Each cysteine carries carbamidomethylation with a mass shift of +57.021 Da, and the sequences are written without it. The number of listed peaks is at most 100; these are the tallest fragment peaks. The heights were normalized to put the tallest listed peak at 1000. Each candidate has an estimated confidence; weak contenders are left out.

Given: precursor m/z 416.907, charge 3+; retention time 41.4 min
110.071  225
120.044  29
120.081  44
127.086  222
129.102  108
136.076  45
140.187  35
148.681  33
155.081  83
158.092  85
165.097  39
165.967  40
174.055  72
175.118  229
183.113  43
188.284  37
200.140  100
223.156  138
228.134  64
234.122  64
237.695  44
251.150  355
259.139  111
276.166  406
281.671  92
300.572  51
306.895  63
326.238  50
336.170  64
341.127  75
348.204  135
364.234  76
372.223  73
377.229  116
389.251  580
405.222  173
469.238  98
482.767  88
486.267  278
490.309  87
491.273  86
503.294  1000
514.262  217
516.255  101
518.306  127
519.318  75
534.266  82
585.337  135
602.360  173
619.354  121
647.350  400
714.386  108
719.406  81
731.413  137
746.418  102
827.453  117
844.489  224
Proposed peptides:
1. GPLHLEVNLTR, confident
Modifications: none
Formula: C55H93N17O16
Intensity explained: 78%
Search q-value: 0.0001
Specificity: one end was not made by the enzyme
Residues whose order the peaks leave open: G1-P2
Assignments: 110.071 imm. H | 127.086 a2 | 155.081 b2 | 158.092 y1-NH3 | 175.118 y1 | 200.140 int NL-CO | 223.156 int LH-CO | 228.134 int NL | 251.150 int LH | 259.139 y2-NH3 | 276.166 y2 | 348.204 int PLH | 364.234 int LHL | 372.223 y3-NH3 | 377.229 a4 | 389.251 y3 | 405.222 b4 | 482.767 y8-NH3^2 | 486.267 y4-NH3 | 491.273 y8^2 | 503.294 y4 | 518.306 b5 | 585.337 y5-NH3 | 602.360 y5 | 619.354 a6 | 647.350 b6 | 714.386 y6-NH3 | 731.413 y6 | 746.418 b7 | 827.453 y7-NH3 | 844.489 y7

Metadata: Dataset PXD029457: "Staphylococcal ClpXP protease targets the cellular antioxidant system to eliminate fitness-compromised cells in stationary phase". Origin (species): Staphylococcus aureus. Proteins were proteolysed with trypsin. Which instrument? Orbitrap Fusion Lumos.